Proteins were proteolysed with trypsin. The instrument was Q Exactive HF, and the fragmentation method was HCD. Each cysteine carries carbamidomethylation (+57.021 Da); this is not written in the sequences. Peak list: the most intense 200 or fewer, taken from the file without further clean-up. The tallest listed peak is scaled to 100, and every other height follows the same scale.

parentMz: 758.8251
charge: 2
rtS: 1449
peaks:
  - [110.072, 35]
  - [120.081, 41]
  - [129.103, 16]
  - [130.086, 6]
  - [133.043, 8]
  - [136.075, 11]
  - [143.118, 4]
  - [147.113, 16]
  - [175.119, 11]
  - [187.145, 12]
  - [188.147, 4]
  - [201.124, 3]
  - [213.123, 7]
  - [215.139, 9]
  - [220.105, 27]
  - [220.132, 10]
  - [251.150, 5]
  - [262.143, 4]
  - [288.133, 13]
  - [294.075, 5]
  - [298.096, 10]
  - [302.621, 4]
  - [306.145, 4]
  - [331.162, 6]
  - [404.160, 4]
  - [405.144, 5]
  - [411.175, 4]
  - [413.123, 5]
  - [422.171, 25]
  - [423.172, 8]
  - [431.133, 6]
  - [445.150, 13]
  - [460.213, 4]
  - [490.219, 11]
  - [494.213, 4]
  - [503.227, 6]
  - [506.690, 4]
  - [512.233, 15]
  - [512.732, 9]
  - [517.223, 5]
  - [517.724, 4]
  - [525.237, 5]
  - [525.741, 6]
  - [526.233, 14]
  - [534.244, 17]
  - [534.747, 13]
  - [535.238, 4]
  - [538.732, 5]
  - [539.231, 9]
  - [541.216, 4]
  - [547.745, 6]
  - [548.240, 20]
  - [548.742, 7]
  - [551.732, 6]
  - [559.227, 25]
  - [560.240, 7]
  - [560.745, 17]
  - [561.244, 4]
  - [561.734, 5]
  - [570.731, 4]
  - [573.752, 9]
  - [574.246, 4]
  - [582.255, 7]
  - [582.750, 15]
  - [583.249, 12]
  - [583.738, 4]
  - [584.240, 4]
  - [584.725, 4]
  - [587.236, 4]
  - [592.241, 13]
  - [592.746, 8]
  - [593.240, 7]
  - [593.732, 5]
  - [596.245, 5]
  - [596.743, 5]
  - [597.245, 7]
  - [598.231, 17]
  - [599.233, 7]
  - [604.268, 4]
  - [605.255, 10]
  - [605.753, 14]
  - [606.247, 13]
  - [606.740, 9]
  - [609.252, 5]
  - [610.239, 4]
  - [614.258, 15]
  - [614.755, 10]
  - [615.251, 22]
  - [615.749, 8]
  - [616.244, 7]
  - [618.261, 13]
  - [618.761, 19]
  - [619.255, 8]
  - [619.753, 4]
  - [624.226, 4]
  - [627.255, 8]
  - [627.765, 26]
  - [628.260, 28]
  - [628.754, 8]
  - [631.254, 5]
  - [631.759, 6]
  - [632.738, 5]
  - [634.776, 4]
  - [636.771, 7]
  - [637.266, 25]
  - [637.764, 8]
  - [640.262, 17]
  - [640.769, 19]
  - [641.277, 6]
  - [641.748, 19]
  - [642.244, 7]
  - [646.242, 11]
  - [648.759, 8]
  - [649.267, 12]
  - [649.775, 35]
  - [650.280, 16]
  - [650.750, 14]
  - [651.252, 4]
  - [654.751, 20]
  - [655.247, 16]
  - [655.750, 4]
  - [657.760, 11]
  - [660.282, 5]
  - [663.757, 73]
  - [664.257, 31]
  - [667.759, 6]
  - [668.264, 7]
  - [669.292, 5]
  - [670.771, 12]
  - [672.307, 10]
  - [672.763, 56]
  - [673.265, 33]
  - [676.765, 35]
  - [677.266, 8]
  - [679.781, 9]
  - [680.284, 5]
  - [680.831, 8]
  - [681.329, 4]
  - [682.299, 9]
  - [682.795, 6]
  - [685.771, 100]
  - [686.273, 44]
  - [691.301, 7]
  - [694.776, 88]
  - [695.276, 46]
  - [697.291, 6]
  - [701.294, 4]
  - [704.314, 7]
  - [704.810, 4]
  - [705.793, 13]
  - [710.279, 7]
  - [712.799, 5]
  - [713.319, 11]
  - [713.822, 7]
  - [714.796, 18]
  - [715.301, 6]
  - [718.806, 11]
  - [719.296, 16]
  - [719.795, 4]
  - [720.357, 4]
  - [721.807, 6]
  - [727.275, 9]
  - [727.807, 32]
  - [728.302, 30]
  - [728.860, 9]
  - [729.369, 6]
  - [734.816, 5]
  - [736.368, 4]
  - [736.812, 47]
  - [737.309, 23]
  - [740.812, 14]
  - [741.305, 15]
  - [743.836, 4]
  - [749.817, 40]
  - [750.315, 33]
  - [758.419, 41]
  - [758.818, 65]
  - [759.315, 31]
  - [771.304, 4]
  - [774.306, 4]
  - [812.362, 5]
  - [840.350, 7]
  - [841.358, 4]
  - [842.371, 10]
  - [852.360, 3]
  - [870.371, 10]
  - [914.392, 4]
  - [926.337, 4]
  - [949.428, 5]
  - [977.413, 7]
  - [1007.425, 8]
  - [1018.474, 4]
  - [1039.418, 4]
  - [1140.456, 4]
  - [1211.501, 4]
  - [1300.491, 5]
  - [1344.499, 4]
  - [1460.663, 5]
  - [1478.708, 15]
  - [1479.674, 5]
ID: GTFATLSELHCDK and a calcium ion in place of two protons (+37.947 Da), position not fixed by the fragments (confidence 90%)
Fragment matches: immonium H (110.07) | immonium F (120.08) | y1-H2O (129.10) | y1-NH3 (130.09) | immonium C(cam) (133.04) | y1 (147.11) | y2 (262.14) | b3-H2O (288.13) | b3 (306.15) | y3-H2O (404.16) | y3-NH3 (405.14) | HCD internal (413.12) | y3 (422.17) | y3 isotope (423.17) | b5-H2O (460.21) | b10-H2O++ (539.23) | y4-H2O (541.22) | b10++ (548.24) | b10++ isotope (548.74) | y4 (559.23) | y9-H2O++ (561.73) | y9++ (570.73) | y10-H2O++ (597.25) | y10++ (606.25) | b11-H2O++ (619.26) | b11-H2O++ isotope (619.75) | b11++ (628.26) | y11-H2O++ (670.77) | y5 (672.31) | b12-H2O++ (676.77) | b12-H2O++ isotope (677.27) | y11++ (679.78) | y11++ isotope (680.28) | b12++ (685.77) | b12++ isotope (686.27) | y12-NH3++ (721.81) | parent-H2O++ (749.82) | parent-H2O++ isotope (750.32) | parent++ (758.82) | parent++ isotope (759.32) | y7 (926.34) | y8 (1039.42) | y9 (1140.46) | y10 (1211.50)